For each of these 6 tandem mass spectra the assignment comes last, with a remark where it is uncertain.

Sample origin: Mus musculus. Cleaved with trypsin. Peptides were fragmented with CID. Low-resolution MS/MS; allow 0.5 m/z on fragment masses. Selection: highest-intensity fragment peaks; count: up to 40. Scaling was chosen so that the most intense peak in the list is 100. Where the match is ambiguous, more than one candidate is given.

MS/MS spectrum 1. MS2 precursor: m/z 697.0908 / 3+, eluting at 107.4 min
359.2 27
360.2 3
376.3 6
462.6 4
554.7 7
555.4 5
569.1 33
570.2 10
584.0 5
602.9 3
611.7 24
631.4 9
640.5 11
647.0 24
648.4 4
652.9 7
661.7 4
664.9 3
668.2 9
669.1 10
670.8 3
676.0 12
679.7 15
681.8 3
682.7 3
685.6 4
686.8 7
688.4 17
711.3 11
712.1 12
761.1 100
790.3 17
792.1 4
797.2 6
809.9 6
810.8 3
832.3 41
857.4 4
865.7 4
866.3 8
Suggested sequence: [TMT6plex]-LSPAVLLQGLAEVPIPSR
Reliability: 90%
Competing matches: none found
Assigned peaks:
359.2 27 y3
360.2 3 y3 iso1
376.3 6 unassigned
462.6 4 unassigned
554.7 7 b9²⁺
555.4 5 unassigned
569.1 33 y5
570.2 10 y5 iso1
584.0 5 unassigned
602.9 3 unassigned
611.7 24 b10²⁺
631.4 9 y12-H2O²⁺
640.5 11 y12²⁺
647.0 24 b11²⁺
648.4 4 unassigned
652.9 7 unassigned
661.7 4 unassigned
664.9 3 unassigned
668.2 9 y6
669.1 10 unassigned
670.8 3 unassigned
676.0 12 unassigned
679.7 15 unassigned
681.8 3 unassigned
682.7 3 unassigned
685.6 4 unassigned
686.8 7 unassigned
688.4 17 unassigned
711.3 11 b12²⁺
712.1 12 unassigned
761.1 100 b13²⁺
790.3 17 unassigned
792.1 4 unassigned
797.2 6 y7
809.9 6 unassigned
810.8 3 unassigned
832.3 41 unassigned
857.4 4 unassigned
865.7 4 unassigned
866.3 8 unassigned

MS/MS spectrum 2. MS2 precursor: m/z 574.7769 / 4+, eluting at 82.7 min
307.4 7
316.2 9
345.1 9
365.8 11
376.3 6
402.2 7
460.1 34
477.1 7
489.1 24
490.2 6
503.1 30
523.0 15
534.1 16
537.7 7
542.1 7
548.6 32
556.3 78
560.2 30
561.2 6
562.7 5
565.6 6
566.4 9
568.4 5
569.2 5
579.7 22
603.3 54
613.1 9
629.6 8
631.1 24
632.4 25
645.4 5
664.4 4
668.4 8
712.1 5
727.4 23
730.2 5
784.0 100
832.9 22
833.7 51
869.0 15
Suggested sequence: [TMT6plex]-DDDSNFHMDFIVAASNLR
Reliability: 90%
Competing matches: none found
Assigned peaks:
307.4 7 unassigned
316.2 9 y6²⁺
345.1 9 b1
365.8 11 y7²⁺
376.3 6 unassigned
402.2 7 y3
460.1 34 b2
477.1 7 unassigned
489.1 24 y4
490.2 6 y4 iso1
503.1 30 unassigned
523.0 15 unassigned
534.1 16 unassigned
537.7 7 unassigned
542.1 7 y5-H2O
548.6 32 unassigned
556.3 78 unassigned
560.2 30 y5
561.2 6 y5 iso1
562.7 5 unassigned
565.6 6 unassigned
566.4 9 unassigned
568.4 5 unassigned
569.2 5 unassigned
579.7 22 unassigned
603.3 54 unassigned
613.1 9 y16³⁺ or y6-H2O
629.6 8 unassigned
631.1 24 unassigned
632.4 25 unassigned
645.4 5 unassigned
664.4 4 unassigned
668.4 8 unassigned
712.1 5 unassigned
727.4 23 b10²⁺
730.2 5 unassigned
784.0 100 b11²⁺
832.9 22 unassigned
833.7 51 b12²⁺
869.0 15 b13²⁺

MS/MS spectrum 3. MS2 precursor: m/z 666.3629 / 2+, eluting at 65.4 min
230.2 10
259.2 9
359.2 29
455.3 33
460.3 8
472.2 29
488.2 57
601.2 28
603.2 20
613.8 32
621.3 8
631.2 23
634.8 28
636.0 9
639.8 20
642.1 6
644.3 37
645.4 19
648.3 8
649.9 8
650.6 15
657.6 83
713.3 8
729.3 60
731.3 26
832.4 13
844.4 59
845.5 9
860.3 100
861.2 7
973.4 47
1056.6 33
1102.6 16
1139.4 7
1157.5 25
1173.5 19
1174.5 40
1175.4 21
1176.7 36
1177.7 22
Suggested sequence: [TMT6plex]-EELQMPVTR
Reliability: 99%
Competing matches: none found
Assigned peaks:
230.2 10 unassigned
259.2 9 unassigned
359.2 29 b1
455.3 33 unassigned
460.3 8 a2
472.2 29 y4
488.2 57 b2
601.2 28 b3
603.2 20 y5
613.8 32 unassigned
621.3 8 unassigned
631.2 23 unassigned
634.8 28 unassigned
636.0 9 unassigned
639.8 20 unassigned
642.1 6 unassigned
644.3 37 unassigned
645.4 19 unassigned
648.3 8 unassigned
649.9 8 unassigned
650.6 15 unassigned
657.6 83 precursor-H2O²⁺
713.3 8 y6-H2O
729.3 60 b4
731.3 26 y6
832.4 13 unassigned
844.4 59 y7
845.5 9 y7 iso1
860.3 100 b5
861.2 7 b5 iso1
973.4 47 y8
1056.6 33 b7
1102.6 16 unassigned
1139.4 7 b8-H2O
1157.5 25 b8
1173.5 19 unassigned
1174.5 40 unassigned
1175.4 21 unassigned
1176.7 36 unassigned
1177.7 22 unassigned

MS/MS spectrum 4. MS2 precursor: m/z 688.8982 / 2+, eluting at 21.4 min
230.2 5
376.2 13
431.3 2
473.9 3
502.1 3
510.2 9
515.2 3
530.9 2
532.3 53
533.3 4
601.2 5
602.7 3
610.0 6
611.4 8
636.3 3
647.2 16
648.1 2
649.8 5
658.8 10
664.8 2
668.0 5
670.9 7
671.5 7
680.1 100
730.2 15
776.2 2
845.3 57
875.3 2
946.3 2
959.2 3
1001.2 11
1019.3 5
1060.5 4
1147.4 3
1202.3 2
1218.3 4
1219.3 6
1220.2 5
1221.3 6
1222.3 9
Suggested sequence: [TMT6plex]-SNAVEDRK[TMT6plex]
Reliability: 99%
Competing matches: none found
Assigned peaks:
230.2 5 unassigned
376.2 13 y1
431.3 2 b2
473.9 3 unassigned
502.1 3 b3
510.2 9 unassigned
515.2 3 y2-NH3
530.9 2 unassigned
532.3 53 y2
533.3 4 y2 iso1
601.2 5 b4
602.7 3 unassigned
610.0 6 unassigned
611.4 8 unassigned
636.3 3 unassigned
647.2 16 y3
648.1 2 y3 iso1
649.8 5 unassigned
658.8 10 unassigned
664.8 2 unassigned
668.0 5 unassigned
670.9 7 unassigned
671.5 7 unassigned
680.1 100 precursor-H2O²⁺
730.2 15 b5
776.2 2 y4
845.3 57 b6
875.3 2 y5
946.3 2 y6
959.2 3 unassigned
1001.2 11 b7
1019.3 5 unassigned
1060.5 4 y7
1147.4 3 unassigned
1202.3 2 unassigned
1218.3 4 unassigned
1219.3 6 unassigned
1220.2 5 unassigned
1221.3 6 unassigned
1222.3 9 unassigned

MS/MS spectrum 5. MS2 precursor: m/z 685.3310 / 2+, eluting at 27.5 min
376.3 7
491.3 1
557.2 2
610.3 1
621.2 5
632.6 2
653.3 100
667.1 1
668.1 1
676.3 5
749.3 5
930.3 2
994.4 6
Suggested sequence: [TMT6plex]-EM[Oxidation]DEEDK[TMT6plex]
Reliability: 65%
Competing matches: [TMT6plex]-C[Carbamidomethyl]C[Carbamidomethyl]AEEDK[TMT6plex] (prob. 35%)
More than one sequence is compatible with the scan.
Assigned peaks, taking the likeliest candidate:
376.3 7 y1
491.3 1 y2
557.2 2 unassigned
610.3 1 unassigned
621.2 5 b3
632.6 2 unassigned
653.3 100 unassigned
667.1 1 unassigned
668.1 1 unassigned
676.3 5 precursor-H2O²⁺
749.3 5 y4
930.3 2 unassigned
994.4 6 unassigned

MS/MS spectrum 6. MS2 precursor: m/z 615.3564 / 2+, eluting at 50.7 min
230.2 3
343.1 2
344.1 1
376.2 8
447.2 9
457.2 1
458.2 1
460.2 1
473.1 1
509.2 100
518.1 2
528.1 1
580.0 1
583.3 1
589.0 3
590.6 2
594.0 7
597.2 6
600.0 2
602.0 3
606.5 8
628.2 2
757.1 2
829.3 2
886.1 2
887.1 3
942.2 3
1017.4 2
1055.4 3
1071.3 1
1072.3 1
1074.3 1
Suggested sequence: [TMT6plex]-NEELNLLR
Reliability: 90%
Competing matches: none found
Assigned peaks:
230.2 3 unassigned
343.1 2 unassigned
344.1 1 unassigned
376.2 8 unassigned
447.2 9 unassigned
457.2 1 unassigned
458.2 1 unassigned
460.2 1 unassigned
473.1 1 unassigned
509.2 100 unassigned
518.1 2 unassigned
528.1 1 unassigned
580.0 1 unassigned
583.3 1 unassigned
589.0 3 unassigned
590.6 2 unassigned
594.0 7 unassigned
597.2 6 unassigned
600.0 2 unassigned
602.0 3 b3
606.5 8 unassigned
628.2 2 y5
757.1 2 unassigned
829.3 2 b5
886.1 2 unassigned
887.1 3 unassigned
942.2 3 b6
1017.4 2 unassigned
1055.4 3 b7
1071.3 1 unassigned
1072.3 1 unassigned
1074.3 1 unassigned